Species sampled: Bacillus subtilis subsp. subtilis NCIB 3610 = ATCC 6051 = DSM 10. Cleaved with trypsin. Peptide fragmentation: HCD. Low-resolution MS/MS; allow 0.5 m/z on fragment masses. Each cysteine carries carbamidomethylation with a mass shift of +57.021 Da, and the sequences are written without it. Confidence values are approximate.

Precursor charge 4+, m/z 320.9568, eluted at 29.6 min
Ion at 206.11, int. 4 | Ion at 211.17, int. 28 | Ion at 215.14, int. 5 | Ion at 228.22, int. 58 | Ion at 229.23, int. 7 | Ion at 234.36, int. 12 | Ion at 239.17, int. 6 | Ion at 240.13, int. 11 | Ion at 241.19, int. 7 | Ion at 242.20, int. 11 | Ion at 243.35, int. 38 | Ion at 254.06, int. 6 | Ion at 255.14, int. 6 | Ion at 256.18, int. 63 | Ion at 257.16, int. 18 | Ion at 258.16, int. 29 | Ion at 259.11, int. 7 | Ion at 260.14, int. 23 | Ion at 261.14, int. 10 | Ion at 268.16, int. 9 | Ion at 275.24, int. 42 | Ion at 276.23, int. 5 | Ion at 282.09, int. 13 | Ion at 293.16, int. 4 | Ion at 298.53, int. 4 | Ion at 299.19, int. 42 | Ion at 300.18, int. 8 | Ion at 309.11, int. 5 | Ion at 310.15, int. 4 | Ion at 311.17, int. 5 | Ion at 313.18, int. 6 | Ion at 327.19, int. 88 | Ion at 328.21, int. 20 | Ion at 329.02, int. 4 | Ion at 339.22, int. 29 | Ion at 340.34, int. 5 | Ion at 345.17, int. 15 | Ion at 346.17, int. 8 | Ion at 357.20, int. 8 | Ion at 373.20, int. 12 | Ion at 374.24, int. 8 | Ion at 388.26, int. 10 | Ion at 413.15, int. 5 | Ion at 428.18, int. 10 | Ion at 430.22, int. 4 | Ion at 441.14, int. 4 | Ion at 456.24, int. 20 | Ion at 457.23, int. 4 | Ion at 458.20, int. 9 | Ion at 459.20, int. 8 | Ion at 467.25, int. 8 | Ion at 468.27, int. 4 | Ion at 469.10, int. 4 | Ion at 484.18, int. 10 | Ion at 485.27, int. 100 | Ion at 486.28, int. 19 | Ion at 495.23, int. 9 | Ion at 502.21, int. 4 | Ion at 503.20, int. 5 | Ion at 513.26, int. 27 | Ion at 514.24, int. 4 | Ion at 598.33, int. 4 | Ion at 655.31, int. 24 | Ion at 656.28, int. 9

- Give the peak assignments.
    275.24 y_2 +KK
  388.26 y_3 +I
  485.27 y_4 +P
  243.35 y_4^2
  256.18 b_2 +RV
  327.19 b_3 +A
  456.24 b_4 +E
  258.16 y_2-17
  239.17 b_2-17
  228.22 a_2
  299.19 a_3
  513.26 b_5 or y_10^2
  457.23 b_4 M+1
  486.28 y_4 M+1

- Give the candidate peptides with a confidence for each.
  RVAEGLGLPIKK (99%)

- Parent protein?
  Vegetative catalase (katA, P26901), residues 470 to 481.